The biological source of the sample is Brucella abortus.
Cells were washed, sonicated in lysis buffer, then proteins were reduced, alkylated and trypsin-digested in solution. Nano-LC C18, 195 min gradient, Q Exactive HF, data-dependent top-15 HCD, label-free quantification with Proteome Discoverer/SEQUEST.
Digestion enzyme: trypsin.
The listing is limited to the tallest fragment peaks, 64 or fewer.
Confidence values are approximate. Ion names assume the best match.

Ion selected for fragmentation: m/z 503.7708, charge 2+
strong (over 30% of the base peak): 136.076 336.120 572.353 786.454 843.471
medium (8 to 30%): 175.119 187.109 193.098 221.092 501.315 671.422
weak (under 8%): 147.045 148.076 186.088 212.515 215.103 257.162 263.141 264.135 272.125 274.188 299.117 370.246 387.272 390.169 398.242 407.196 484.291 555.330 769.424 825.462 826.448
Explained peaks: imm. Y at 136.076, y1 at 175.119, internal AN at 186.088, internal DV-28 at 187.109, a2 at 193.098, internal DV at 215.103, b2 at 221.092, y2-17 at 257.162, internal GDV at 272.125, y2 at 274.188, b3 at 336.120, y3-17 at 370.246, y3 at 387.272, internal VANL at 398.242, y4-17 at 484.291, y4 at 501.315, y5-17 at 555.330, y5 at 572.353, y6 at 671.422, y7-17 at 769.424, y7 at 786.454, y8-18 at 825.462, y8-17 at 826.448, y8 at 843.471
Call: YGDVANLVR (firm, 99%)
Mods: none
Formula: C44H71N13O14
Calculated mass: 1005.5243 Da
Error: +2.7 ppm
Cleavages seen: 8 of 8
Measured neutral mass: 1005.527 Da
Order taken from the database: none